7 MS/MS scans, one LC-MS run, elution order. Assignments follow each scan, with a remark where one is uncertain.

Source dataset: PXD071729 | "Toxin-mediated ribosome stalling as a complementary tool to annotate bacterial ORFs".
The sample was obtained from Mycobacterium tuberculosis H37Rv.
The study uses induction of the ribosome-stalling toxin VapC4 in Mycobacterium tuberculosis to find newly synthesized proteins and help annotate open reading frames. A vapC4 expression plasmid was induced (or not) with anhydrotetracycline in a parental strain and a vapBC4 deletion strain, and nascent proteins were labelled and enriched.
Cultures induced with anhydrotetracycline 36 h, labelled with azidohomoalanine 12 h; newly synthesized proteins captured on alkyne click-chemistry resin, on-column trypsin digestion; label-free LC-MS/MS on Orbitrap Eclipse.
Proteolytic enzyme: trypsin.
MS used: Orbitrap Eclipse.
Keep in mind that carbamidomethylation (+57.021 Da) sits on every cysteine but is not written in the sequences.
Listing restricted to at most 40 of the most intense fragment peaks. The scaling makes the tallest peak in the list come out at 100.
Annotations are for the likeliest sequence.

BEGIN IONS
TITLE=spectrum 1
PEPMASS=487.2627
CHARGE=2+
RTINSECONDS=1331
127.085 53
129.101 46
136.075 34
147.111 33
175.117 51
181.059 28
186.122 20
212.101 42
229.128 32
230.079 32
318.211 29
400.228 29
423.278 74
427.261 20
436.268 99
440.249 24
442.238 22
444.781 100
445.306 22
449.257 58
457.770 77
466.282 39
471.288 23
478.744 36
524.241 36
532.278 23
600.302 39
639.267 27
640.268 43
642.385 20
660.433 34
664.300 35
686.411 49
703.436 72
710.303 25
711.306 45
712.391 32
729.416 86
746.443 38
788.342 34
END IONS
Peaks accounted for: 175.117 y1 +R, 532.278 y5, 442.238 b4, 229.128 y2-NH3, 478.744 prec-NH3++
Top hit: RGLDANTAR
Match confidence: very likely, 90%

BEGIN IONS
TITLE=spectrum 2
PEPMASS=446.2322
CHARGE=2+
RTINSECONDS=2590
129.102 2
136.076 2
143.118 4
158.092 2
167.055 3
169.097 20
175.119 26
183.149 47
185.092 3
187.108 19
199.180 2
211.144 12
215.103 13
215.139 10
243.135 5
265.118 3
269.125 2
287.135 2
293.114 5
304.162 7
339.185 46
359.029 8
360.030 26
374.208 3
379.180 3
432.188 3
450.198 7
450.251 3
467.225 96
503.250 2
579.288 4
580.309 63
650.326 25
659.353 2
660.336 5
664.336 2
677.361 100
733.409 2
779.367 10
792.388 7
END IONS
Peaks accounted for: 175.119 y1 +R, 304.162 y2 +E, 467.225 y3 +Y, 580.309 y4 +I, 677.361 y5 +P, 339.185 y5++, 792.388 y6 +D, 215.103 b2 +VD, 158.092 y1-NH3, 287.135 y2-NH3, 450.198 y3-NH3, 659.353 y5-H2O, 660.336 y5-NH3, 187.108 a2, 183.149 internal PI-CO, 211.144 internal PI, 265.118 internal YE-CO, 293.114 internal YE, 374.208 internal PIY, 503.250 internal PIYE, 136.076 imm Y
Top hit: VDPIYER
Match confidence: near certain, 99%

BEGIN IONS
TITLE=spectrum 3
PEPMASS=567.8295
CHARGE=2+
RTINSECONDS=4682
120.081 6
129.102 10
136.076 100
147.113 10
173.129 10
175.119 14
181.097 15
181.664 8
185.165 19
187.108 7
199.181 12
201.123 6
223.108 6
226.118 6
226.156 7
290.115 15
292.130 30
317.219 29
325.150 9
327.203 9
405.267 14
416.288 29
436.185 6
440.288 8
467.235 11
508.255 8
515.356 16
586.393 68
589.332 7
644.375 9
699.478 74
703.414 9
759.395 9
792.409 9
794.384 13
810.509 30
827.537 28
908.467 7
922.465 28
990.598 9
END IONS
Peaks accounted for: 147.113 y1 +K, 317.219 y3 +GL, 416.288 y4 +V, 515.356 y5 +V, 586.393 y6 +A, 699.478 y7 +I, 827.537 y8 +Q, 990.598 y9 +Y, 436.185 b4, 129.102 y1-H2O, 810.509 y8-NH3, 290.115 b3-H2O, 292.130 internal YQ, 327.203 internal AVVG, 136.076 imm Y
Top hit: GSYQIAVVGLK
Match confidence: near certain, 99%

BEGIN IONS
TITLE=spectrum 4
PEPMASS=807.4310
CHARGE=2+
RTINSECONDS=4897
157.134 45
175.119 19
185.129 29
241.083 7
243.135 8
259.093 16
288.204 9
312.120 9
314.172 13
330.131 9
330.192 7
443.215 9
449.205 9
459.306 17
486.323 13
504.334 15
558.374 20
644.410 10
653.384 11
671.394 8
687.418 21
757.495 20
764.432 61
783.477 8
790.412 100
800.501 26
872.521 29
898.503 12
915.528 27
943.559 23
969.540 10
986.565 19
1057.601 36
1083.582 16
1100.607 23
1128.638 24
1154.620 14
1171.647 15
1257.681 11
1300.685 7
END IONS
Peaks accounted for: 175.119 y1 +R, 185.129 b2 +AL, 157.134 a2
Top hit: ALVGLIETGQGEGDVR
Match confidence: toss-up, 50%

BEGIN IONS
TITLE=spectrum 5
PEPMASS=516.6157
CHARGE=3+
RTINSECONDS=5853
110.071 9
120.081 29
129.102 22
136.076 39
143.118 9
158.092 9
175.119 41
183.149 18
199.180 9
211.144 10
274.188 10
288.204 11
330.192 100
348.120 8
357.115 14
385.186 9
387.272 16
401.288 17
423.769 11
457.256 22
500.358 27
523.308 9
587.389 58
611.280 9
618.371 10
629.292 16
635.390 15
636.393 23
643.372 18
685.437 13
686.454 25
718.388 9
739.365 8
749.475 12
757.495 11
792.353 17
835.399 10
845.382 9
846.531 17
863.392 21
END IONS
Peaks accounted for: 175.119 y1 +R, 718.388 y6, 618.371 b5, 158.092 y1-NH3, 120.081 imm F, 136.076 imm Y
Top hit: RYIGKPDFADLPR
Match confidence: very likely, 90%

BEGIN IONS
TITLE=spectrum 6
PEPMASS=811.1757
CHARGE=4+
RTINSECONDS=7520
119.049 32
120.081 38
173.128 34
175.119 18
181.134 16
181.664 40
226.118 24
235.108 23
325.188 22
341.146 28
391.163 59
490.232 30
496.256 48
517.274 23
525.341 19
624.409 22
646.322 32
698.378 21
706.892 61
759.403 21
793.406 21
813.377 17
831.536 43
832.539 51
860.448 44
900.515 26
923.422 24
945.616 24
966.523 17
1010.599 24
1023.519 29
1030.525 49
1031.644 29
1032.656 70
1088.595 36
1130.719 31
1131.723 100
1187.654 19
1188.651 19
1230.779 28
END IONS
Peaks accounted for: 175.119 y1 +R, 517.274 y5, 646.322 y6 +E, 759.403 y7 +L, 860.448 y8 +T, 624.409 b7, 181.134 b2-H2O, 120.081 imm F
Top hit: VVAAGLLPDALTAENLSTAFGQEITLEVADGR
Match confidence: toss-up, 60%

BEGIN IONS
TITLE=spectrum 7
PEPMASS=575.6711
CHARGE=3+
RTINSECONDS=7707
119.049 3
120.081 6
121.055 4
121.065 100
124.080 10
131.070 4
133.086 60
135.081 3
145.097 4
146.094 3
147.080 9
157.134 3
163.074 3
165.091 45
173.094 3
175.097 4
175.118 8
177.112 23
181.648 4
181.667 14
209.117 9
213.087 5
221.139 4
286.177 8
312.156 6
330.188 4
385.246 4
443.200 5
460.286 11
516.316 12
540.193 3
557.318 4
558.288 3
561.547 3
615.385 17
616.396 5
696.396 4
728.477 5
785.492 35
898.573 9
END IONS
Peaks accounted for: 175.118 y1 +R, 516.316 y4 +EVL, 615.385 y5 +V, 785.492 y7 +GI, 898.573 y8 +L, 173.094 b2 +TA, 286.177 b3 +I, 385.246 b4 +V, 696.396 b7 +PDV, 145.097 a2, 312.156 internal VPD, 443.200 internal PDVM
Top hit: TAIVPDVMLGIVEVLR
Match confidence: near certain, 99%